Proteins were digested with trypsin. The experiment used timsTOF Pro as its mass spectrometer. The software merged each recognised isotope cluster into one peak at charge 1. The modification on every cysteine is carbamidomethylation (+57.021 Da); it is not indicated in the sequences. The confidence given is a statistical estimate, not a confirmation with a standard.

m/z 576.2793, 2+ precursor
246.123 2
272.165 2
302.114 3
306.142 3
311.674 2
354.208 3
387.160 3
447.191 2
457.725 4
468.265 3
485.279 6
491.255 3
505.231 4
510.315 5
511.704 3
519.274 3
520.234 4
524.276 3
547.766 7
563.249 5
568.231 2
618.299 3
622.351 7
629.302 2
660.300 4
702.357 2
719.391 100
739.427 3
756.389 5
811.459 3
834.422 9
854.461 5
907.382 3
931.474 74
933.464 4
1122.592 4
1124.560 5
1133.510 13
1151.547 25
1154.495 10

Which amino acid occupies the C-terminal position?
R (arginine).

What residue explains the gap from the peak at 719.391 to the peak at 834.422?
The gap comes to 115.031. The residue that fits is aspartate (D), residue mass 115.027.

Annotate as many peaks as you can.
- y4, 485.279
- y5 +H, 622.351
- y5²⁺, 311.674
- y6 +P, 719.391
- y7 +D, 834.422
- y8 +P, 931.474
- y9²⁺ +Y, 547.766
- y3-NH3, 354.208
- y4-NH3, 468.265
- y6-NH3, 702.357
- y8-NH3²⁺, 457.725

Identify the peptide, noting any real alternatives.
* GYPDPHNVPR | 99%